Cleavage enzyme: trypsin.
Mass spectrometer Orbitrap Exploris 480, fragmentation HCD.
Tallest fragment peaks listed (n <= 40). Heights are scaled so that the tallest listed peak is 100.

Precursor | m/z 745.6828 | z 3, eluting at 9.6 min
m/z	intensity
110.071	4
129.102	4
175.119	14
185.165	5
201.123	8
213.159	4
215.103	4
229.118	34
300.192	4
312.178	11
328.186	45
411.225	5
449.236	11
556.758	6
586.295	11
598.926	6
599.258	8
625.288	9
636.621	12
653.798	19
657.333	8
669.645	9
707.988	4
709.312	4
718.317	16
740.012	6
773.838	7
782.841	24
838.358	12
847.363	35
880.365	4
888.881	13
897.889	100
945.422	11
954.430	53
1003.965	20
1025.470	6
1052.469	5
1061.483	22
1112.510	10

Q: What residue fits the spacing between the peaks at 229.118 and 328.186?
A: A difference of 99.068 is observed; it matches valine (V), residue mass 99.068.

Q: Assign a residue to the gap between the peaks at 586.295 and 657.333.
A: With a residue mass of 71.037, alanine (A) matches the gap of 71.038.

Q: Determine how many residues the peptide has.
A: Its length is 20 residues.

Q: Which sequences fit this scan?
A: IDVLTEEEGHSGSSHAHHHR (confidence 0.99)

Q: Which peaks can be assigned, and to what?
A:
- y16^2, 897.889
- y17^2, 954.430
- b3, 328.186
- y15^2, 847.363
- b2, 229.118
- y14^2, 782.841
- y19^2, 1061.483
- y18^2, 1003.965
- y12^2, 653.798
- y13^2, 718.317
- y1, 175.119
- y16-H2O^2, 888.881
- y15-H2O^2, 838.358
- y17^3, 636.621
- y3, 449.236
- y4, 586.295
- y17-H2O^2, 945.422
- y2, 312.178
- y10, 1112.510
- y18^3, 669.645
- y11^2, 625.288
- a2, 201.123
- y5, 657.333
- y14-H2O^2, 773.838
- y9, 1025.470
- y10^2, 556.758
- prec-NH3^3, 740.012
- int. VL-CO, 185.165
- y19-H2O^2, 1052.469
- y13-H2O^2, 709.312
- imm H, 110.071
- a3, 300.192
- int. DV, 215.103
- y19^3, 707.988
- int. VL, 213.159